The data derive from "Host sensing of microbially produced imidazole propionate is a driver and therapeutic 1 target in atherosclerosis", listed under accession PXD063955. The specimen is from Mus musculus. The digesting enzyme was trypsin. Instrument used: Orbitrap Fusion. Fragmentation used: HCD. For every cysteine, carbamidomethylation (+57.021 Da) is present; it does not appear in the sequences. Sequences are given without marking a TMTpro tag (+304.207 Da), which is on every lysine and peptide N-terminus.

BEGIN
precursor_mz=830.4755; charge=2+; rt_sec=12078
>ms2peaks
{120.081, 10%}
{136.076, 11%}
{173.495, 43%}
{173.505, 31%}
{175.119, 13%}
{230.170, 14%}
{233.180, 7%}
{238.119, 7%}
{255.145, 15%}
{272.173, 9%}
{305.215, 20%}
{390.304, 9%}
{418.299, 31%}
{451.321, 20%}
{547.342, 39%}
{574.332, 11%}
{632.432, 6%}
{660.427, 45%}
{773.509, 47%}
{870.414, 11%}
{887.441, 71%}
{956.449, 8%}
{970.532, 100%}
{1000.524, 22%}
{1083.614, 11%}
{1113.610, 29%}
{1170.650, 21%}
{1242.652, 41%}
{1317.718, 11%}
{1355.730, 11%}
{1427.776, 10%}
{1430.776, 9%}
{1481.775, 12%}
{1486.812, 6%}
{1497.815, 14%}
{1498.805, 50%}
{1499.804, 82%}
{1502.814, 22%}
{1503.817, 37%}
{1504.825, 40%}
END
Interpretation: LEIIPASLSCPR (secure)
PTMs: only the fixed ones
Monoisotopic mass: 1658.9350 Da
Error: +0.9 ppm
Intensity explained: 40%
Bond coverage: 6 of 11
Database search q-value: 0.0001
Taxon: Mus musculus
Neutral mass: 1658.936 Da
Residues the ladder does not order: P5-C10
Assignments: 175.119: y1+, 255.145: y2-NH3+, 272.173: y2+, 305.215: cleaved tag, 390.304: a1+, 418.299: b1+, 547.342: b2+, 632.432: a3+, 660.427: b3+, 773.509: b4+, 870.414: y8-NH3+, 887.441: y8+, 1000.524: y9+, 1113.610: y10+, 1242.652: y11+